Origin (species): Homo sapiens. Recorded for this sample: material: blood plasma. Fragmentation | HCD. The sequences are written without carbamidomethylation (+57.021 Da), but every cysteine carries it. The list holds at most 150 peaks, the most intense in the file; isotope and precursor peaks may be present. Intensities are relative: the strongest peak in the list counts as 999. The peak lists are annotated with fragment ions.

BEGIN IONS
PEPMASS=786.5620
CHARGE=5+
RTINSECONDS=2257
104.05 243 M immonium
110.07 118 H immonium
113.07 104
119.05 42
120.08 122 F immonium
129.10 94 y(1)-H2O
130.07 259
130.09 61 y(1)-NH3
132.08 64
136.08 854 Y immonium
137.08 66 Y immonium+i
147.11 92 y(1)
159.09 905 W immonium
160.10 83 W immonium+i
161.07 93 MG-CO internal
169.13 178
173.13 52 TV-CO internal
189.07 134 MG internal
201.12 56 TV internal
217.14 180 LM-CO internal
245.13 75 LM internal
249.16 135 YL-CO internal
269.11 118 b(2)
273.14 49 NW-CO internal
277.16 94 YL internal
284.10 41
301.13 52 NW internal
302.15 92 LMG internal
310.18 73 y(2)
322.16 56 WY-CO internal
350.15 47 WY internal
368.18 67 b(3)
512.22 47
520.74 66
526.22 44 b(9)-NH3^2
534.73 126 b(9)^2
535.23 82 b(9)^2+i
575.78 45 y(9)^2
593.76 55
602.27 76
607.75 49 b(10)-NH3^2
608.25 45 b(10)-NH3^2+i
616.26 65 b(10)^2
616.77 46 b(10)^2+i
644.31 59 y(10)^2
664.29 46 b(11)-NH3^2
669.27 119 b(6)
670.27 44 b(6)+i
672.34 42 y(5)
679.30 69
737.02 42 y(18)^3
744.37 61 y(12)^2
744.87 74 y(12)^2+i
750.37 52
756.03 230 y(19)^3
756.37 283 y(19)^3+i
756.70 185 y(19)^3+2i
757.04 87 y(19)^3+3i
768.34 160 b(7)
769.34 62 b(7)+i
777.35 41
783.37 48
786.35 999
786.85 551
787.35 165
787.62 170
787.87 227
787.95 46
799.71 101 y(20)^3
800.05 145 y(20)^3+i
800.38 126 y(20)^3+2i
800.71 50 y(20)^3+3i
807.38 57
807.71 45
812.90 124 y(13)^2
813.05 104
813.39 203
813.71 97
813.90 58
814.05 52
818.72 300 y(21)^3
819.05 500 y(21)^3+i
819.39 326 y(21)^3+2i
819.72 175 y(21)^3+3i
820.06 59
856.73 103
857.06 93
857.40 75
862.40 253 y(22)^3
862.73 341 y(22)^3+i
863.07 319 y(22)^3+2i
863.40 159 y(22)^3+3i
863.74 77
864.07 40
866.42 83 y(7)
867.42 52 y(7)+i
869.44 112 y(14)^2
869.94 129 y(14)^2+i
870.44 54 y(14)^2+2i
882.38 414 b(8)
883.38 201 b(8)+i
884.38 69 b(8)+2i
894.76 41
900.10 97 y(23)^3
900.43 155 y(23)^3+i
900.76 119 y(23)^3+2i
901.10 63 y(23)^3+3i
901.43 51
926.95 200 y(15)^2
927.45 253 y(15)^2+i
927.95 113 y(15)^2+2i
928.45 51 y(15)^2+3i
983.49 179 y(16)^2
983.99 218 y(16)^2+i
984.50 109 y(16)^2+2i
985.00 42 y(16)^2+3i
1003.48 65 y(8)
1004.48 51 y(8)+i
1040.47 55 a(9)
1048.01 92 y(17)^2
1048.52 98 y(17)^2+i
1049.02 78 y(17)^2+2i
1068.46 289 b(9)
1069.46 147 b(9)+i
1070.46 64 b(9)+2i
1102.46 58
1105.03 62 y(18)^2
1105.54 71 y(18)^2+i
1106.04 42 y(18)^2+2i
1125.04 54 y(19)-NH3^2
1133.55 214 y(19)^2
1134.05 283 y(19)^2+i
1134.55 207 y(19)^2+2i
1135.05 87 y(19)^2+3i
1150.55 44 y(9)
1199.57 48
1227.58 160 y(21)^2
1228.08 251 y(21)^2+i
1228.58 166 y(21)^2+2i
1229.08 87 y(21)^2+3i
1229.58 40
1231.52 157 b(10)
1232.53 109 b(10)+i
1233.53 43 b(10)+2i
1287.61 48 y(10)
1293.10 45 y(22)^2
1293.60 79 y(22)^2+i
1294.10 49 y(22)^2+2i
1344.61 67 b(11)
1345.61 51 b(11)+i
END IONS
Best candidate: MHVGDEVNWYLMGMGNEIDLHTVHFHGHSFQYK, 0.99
Mods: none | Error: +0.7 ppm | Intensity explained: 76% | Source protein: Ceruloplasmin (CP, P00450) | Protein's organism: Homo sapiens | Measured neutral mass: 3927.774 Da | Residues whose order the peaks leave open: M1-H2, G4-E6, T22-V23, G27-H28, S29-Q31